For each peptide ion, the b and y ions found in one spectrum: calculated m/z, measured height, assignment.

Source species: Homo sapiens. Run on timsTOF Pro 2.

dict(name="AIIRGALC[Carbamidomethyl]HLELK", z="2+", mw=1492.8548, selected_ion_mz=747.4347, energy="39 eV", peak_mz=[389.239, 502.324, 639.382, 695.456, 799.413, 855.487, 912.497, 983.534, 992.546, 1105.630, 1234.672, 1347.757], I=[97, 100, 71, 69, 51, 28, 44, 7, 33, 42, 64, 33], label=["y3", "y4", "y5", "b7", "y6", "b8", "y7", "y8", "b9", "b10", "b11", "b12"])

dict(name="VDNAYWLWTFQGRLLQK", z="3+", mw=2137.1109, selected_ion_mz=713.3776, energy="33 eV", peak_mz=[215.103, 329.146, 388.255, 400.183, 495.298, 501.340, 545.822, 563.246, 638.862, 657.441, 695.404, 714.462, 749.325, 788.443, 819.397, 842.521, 862.409, 869.975, 905.494, 962.515, 989.589, 1020.029, 1090.637, 1149.536, 1276.716, 1389.800], I=[26, 29, 46, 59, 56, 58, 31, 24, 100, 38, 44, 9, 16, 96, 49, 29, 29, 59, 69, 59, 27, 57, 36, 16, 39, 31], label=["b2", "b3", "y3", "b4", "y8++", "y4", "y9++", "b5", "y10++", "y5", "y11++", "y6", "b6", "y12++", "b13++", "y7", "b7", "y13++", "y14++", "y15++", "y8", "y16++", "y9", "b9", "y10", "y11"])

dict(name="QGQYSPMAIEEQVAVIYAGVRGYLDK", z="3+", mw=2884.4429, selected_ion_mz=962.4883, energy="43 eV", peak_mz=[262.140, 314.146, 375.224, 454.253, 477.209, 489.772, 538.287, 564.241, 571.304, 595.309, 627.846, 661.294, 677.380, 712.898, 751.410, 762.433, 792.334, 826.462, 850.478, 863.372, 890.983, 907.500, 955.505, 976.456, 978.537, 1012.047, 1047.565, 1105.498, 1113.085, 1141.600, 1146.078, 1161.612, 1174.589, 1205.128, 1234.541, 1254.684, 1256.120, 1286.659, 1350.689, 1353.753, 1362.599, 1370.176, 1379.199, 1424.790, 1523.858], I=[7, 26, 11, 6, 38, 1, 5, 36, 8, 5, 6, 6, 12, 9, 6, 5, 6, 12, 6, 19, 6, 7, 17, 11, 11, 21, 18, 7, 7, 12, 5, 100, 4, 23, 4, 3, 5, 27, 6, 12, 4, 2, 5, 4, 5], label=["y2", "b3", "y3", "y8++", "b4", "y9++", "y4", "b5", "y10++", "y5", "y11++", "b6", "y12++", "y13++", "y6", "y14++", "b7", "y15++", "y7", "b8", "y16++", "y8", "y17++", "b9", "y9", "y18++", "y19++", "b10", "y20++", "y10", "b21++", "y21++", "b22++", "y22++", "b11", "y11", "b23++", "y23++", "y24++", "y12", "b12", "b25++", "y25++", "y13", "y14"])

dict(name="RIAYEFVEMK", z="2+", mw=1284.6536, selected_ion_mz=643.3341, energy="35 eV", peak_mz=[278.153, 341.230, 407.196, 504.293, 506.264, 633.336, 653.333, 780.404, 782.375, 879.472, 945.439, 1008.515, 1016.476, 1139.555], I=[66, 31, 69, 22, 20, 36, 13, 100, 15, 37, 22, 65, 23, 84], label=["y2", "b3", "y3", "b4", "y4", "b5", "y5", "b6", "y6", "b7", "y7", "b8", "y8", "b9"])

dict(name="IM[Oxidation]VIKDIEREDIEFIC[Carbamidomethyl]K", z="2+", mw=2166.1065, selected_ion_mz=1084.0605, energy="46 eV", peak_mz=[307.143, 420.228, 567.296, 696.339, 809.423, 1358.698], I=[100, 23, 93, 86, 86, 68], label=["y2", "y3", "y4", "y5", "y6", "b11"])

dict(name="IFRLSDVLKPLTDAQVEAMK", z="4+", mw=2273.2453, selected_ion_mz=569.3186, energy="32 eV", peak_mz=[278.153, 349.190, 478.233, 530.345, 577.301, 601.808, 641.898, 692.422, 705.360, 732.404, 749.935, 776.397, 785.454, 831.472, 849.483, 944.556, 963.538, 992.472, 1072.651, 1202.609], I=[54, 53, 55, 36, 50, 40, 71, 69, 68, 100, 65, 21, 67, 55, 23, 79, 45, 19, 18, 15], label=["y2", "y3", "y4", "b4", "y5", "y11++", "b11++", "b12++", "y6", "b6", "b13++", "y7", "b14++", "b7", "b15++", "b8", "b17++", "y9", "b9", "y11"])

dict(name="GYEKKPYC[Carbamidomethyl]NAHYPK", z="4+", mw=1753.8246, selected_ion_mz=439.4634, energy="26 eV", peak_mz=[407.229, 445.203, 526.735, 544.288, 575.261, 674.809, 703.356, 729.368, 889.398, 1149.515, 1211.551], I=[66, 100, 88, 71, 85, 89, 41, 77, 31, 38, 34], label=["y3", "y7++", "y8++", "y4", "y9++", "b11++", "y11++", "y6", "y7", "y9", "b10"])

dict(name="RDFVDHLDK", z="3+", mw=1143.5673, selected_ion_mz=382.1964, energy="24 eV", peak_mz=[272.135, 363.693, 375.224, 385.683, 419.204, 499.738, 512.283, 518.272, 627.310, 633.299, 726.378, 770.358, 873.446], I=[61, 83, 62, 67, 73, 69, 35, 68, 35, 100, 39, 48, 36], label=["b2", "y6++", "y3", "b6++", "b3", "b8++", "y4", "b4", "y5", "b5", "y6", "b6", "y7"])